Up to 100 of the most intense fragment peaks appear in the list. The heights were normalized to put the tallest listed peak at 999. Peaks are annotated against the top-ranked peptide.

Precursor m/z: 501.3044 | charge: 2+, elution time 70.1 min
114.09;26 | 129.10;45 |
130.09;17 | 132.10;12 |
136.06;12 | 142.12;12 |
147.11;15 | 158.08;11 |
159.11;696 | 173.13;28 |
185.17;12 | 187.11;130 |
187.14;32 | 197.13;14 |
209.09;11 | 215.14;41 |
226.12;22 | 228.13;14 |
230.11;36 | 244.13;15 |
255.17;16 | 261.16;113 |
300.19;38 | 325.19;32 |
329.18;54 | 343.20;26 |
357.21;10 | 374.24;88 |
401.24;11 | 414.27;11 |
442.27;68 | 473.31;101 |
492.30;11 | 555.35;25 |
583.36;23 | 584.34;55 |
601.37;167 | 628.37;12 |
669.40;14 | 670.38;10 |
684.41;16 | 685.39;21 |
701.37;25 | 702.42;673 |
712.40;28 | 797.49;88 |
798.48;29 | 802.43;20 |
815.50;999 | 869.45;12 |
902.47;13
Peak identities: y1 (147.11) | y2 (261.16) | y3 (374.24) | y4 (473.31) | y5 (601.37) | y6 (702.42) | y7 (815.50) | b2 (187.11) | b3 (300.19) | b4 (401.24) | b6 (628.37) | y1-H2O (129.10) | y1-NH3 (130.09) | y2-NH3 (244.13) | y3-NH3 (357.21) | y5-NH3 (584.34) | y6-H2O (684.41) | y6-NH3 (685.39) | y6-NH3^2 (343.20) | y7-H2O (797.49) | a2 (159.11) | p-H2O^2 (492.30) | int IT-CO (187.14) | int IT-H2O (197.13) | int IT (215.14) | int QV (228.13) | int TQ (230.11) | int TQV (329.18) | int VITQ (442.27)
Shortlist:
* SVITQVLNK (99%)
Modifications: none
Molecular formula: C44H80N12O14
Bond coverage: 7 of 8
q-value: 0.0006
Protein's organism: Homo sapiens
Neutral mass: 1000.594 Da
Residues whose order the peaks leave open: S1-V2

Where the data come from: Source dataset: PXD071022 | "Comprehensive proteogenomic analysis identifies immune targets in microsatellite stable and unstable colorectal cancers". This one is from Homo sapiens. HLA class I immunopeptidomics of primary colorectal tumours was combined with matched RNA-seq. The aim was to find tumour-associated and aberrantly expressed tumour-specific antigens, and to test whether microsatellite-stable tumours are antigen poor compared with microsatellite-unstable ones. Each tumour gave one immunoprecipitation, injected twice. The sample: material: primary tumor tissue (colon); clinical group: gastrointestinal stromal tumor; extract: HLA class I peptides (W6/32 immunoprecipitation). No protease digestion was performed before the peptides were measured. MS instrument: Orbitrap Ascend.